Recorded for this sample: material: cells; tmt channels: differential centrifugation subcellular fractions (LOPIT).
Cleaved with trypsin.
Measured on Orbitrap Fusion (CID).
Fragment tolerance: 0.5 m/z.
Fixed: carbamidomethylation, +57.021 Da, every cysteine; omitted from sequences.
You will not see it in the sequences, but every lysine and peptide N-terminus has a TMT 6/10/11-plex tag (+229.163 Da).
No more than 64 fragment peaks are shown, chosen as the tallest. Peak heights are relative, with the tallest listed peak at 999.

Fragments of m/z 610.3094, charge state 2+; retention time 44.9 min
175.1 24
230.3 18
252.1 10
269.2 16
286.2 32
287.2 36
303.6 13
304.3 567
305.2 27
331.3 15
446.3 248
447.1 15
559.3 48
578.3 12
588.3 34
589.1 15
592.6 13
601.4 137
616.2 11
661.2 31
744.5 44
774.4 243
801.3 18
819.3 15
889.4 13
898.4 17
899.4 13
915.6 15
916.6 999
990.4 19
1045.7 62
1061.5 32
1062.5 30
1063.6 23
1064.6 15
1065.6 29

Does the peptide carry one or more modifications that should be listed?
No, none to report.

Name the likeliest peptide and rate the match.
1) TDLGQGDER | very strong

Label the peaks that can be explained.
y1 (175.1); y2-H2O (286.2); y2-NH3 (287.2); y2 (304.3); b2 (446.3); b2+i (447.1); b3 (559.3); a4 (588.3); prec-H2O²⁺ (601.4); y6 (661.2); b5 (744.5); y7 (774.4); b7 (916.6); b8 (1045.7)

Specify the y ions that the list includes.
y1, y2, y6 and y7.

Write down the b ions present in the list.
b2, b3, b5, b7 and b8.

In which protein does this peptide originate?
asparaginase (PAPYR_932, A0ABQ8UUV0), residues 354 to 362.

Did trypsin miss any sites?
There are none.